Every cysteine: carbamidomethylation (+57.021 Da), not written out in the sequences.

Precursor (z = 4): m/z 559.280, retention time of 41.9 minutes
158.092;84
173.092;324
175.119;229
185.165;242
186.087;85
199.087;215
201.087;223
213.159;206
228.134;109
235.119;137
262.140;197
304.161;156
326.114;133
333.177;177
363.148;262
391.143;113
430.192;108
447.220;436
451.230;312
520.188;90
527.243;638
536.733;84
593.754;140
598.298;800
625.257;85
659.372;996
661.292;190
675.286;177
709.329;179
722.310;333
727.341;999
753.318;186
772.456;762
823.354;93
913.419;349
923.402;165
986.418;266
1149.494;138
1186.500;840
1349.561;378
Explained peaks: y2 at 262.14, y3 at 333.18, y4 at 447.22, y6 at 659.37, y7 at 772.46, b2 at 201.09, b11 at 1186.50, b11++ at 593.75, b12 at 1349.56, b12++ at 675.29, y4-NH3 at 430.19, a2 at 173.09, int. NA-CO at 158.09, int. IV-CO at 185.17, int. NA at 186.09, int. IV at 213.16, int. LN at 228.13, int. PH at 235.12
Proposed peptide: AEYTPHVDTGDYIIVLNADK
Chance of being right: 0.90
Modified residues: none; Formula: C100H152N24O34; Calculated monoisotopic mass: 2233.0903 Da; Matched intensity: 48%; Backbone bonds with an ion: 8 of 19; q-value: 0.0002; Observed mass: 2233.091 Da; Order not shown by the fragments: A1-E2, Y3-D11, V15-L16, D19-K20

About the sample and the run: Sample conditions: method: data-dependent acquisition. Enzymatic digestion was performed using trypsin. Fragmentation | HCD.